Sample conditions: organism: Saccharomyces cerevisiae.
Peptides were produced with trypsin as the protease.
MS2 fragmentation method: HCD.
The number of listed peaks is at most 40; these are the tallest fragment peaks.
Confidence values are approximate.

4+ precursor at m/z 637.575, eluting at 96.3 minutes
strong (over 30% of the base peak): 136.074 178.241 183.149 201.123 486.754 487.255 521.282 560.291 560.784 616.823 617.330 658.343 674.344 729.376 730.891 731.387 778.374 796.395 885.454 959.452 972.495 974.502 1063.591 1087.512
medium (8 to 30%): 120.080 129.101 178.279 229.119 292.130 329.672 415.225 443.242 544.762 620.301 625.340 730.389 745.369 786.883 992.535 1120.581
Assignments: 521.282 -> y5+; 658.343 -> y6+; 329.672 -> y6++; 729.376 -> y7+; 885.454 -> y9+; 443.242 -> y9++; 972.495 -> y10+; 486.754 -> y10++; 560.291 -> y11++; 616.823 -> y12++; 674.344 -> y13++; 730.891 -> y14++; 796.395 -> b7+; 959.452 -> b8+; 1087.512 -> b9+; 778.374 -> b7-H2O+; 201.123 -> int LD-CO; 229.119 -> int LD; 292.130 -> int YQ; 120.080 -> imm(F); 136.074 -> imm(Y); 617.330 -> y12++ M+1; 731.387 -> y14++ M+1
First choice: LKDNH(ox)ATYQLDLFSGVAHGFAAR
Estimated confidence: low, 45%